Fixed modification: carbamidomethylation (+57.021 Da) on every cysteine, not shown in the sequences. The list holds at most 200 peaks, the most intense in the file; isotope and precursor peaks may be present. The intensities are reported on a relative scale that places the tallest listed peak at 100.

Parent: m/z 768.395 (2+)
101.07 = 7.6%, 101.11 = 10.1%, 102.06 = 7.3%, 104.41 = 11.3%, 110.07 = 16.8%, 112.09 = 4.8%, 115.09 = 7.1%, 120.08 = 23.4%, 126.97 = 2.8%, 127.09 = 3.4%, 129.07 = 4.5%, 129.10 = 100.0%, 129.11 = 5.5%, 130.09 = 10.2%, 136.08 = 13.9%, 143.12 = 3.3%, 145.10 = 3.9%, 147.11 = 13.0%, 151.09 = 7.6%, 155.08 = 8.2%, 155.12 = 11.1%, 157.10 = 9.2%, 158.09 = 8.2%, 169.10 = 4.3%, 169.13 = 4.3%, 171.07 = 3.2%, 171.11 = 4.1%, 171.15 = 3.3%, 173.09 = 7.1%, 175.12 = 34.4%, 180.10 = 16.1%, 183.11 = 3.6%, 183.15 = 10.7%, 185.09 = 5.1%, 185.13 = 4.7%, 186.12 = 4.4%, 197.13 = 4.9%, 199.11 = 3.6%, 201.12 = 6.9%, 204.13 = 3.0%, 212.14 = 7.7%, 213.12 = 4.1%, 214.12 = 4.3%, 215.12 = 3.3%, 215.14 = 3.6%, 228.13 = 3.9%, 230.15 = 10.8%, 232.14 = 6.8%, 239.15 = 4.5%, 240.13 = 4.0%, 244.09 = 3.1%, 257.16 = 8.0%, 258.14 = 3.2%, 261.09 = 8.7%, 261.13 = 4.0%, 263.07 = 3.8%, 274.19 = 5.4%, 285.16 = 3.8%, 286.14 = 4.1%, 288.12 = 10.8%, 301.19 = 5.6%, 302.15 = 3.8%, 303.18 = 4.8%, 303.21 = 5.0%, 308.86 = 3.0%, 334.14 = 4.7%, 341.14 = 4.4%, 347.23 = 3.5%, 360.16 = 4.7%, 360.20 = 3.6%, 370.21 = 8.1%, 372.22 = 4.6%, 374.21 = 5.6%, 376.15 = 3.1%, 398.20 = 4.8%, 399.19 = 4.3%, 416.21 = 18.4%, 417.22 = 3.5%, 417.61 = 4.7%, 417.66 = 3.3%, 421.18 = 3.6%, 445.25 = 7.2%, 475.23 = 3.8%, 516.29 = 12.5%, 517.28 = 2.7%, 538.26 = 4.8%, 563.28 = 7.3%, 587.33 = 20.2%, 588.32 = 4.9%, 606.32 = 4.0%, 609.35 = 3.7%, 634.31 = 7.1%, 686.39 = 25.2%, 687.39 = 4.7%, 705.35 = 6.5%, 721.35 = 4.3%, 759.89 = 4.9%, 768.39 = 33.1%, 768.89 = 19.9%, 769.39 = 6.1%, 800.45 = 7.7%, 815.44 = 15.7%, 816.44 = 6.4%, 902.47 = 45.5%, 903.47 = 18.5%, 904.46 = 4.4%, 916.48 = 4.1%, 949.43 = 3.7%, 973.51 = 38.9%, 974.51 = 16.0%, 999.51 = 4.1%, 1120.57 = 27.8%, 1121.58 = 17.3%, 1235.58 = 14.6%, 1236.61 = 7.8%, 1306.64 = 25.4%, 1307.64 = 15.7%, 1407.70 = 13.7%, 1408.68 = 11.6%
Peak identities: 175.12 -> y1, 232.14 -> y2, 303.18 -> y3, 374.21 -> y4, 445.25 -> y5, 516.29 -> y6, 587.33 -> y7, 686.39 -> y8, 815.44 -> y9, 902.47 -> y10, 973.51 -> y11, 1120.57 -> y12, 1306.64 -> y14, 1407.70 -> y15, 230.15 -> b2, 301.19 -> b3, 416.21 -> b4, 563.28 -> b5, 634.31 -> b6, 721.35 -> b7, 475.23 -> b9(2+), 158.09 -> y1-NH3, 215.12 -> y2-NH3, 212.14 -> b2-H2O, 213.12 -> b2-NH3, 398.20 -> b4-H2O, 101.11 -> a1, 606.32 -> a6, 768.39 -> prec(2+), 101.07 -> int. AG-CO, 129.07 -> int. AG, 143.12 -> int. VA-CO, 145.10 -> int. TA-CO, 155.08 -> int. TA-H2O, 171.11 -> int. VA, 173.09 -> int. TA, 214.12 -> int. AAA, 288.12 -> int. TAD, 334.14 -> int. ADF, 102.06 -> Imm-E, 112.09 -> Imm-R-NH3, 120.08 -> Imm-F, 129.11 -> Imm-R, 417.22 -> b4 iso1, 517.28 -> y6 iso1, 687.39 -> y8 iso1, 768.89 -> prec(2+) iso1, 769.39 -> prec(2+) iso2, 816.44 -> y9 iso1, 903.47 -> y10 iso1, 974.51 -> y11 iso1, 1121.58 -> y12 iso1, 1307.64 -> y14 iso1
Proposed peptides:
  KTADFASEVAAAAAGR - near certain
Mods: none
Explained intensity: 56%
Cleavages seen: 15 of 15
Organism: Bordetella bronchiseptica
Neutral mass: 1534.775 Da
Order not fixed by the main ion series: none

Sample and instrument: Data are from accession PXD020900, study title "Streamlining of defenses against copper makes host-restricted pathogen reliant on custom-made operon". The specimen is from Bordetella bronchiseptica. Conditions of this sample: material: cells; medium: Stainer-Scholte medium. Proteins were digested with trypsin. The instrument was Q Exactive.